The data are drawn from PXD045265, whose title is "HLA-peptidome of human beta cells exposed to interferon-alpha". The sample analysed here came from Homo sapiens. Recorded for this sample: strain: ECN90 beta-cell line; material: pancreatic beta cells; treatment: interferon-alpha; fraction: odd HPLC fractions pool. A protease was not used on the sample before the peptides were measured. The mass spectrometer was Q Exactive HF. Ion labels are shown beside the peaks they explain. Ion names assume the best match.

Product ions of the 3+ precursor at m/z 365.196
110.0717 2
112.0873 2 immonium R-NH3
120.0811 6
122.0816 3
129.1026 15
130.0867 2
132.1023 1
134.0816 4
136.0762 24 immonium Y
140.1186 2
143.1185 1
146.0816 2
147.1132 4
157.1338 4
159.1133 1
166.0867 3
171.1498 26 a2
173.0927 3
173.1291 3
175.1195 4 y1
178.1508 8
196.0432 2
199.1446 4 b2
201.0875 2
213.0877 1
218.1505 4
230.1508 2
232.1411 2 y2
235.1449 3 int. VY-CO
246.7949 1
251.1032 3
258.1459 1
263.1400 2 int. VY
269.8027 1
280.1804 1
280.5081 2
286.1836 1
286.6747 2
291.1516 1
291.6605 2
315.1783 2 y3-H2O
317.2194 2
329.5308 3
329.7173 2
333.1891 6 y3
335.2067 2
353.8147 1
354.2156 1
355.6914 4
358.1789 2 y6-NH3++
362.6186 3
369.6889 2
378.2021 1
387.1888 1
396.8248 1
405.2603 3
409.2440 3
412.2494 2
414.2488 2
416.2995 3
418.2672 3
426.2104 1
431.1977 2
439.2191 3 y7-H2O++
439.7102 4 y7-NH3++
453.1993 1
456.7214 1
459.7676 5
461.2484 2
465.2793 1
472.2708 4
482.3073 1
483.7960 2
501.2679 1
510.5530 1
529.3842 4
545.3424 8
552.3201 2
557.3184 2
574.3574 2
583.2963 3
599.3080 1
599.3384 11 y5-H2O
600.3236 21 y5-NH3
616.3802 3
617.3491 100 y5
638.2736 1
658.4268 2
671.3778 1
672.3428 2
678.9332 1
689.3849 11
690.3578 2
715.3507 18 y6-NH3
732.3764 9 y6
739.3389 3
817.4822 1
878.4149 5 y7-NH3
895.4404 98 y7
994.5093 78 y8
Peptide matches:
1. VVYDQRTGR 99%
Molecular formula: C46H76N16O15 | Calculated mass: 1092.5676 Da | Backbone bonds with an ion: 7 of 8 | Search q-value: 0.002 | Protein's organism: Homo sapiens | Observed mass: 1092.566 Da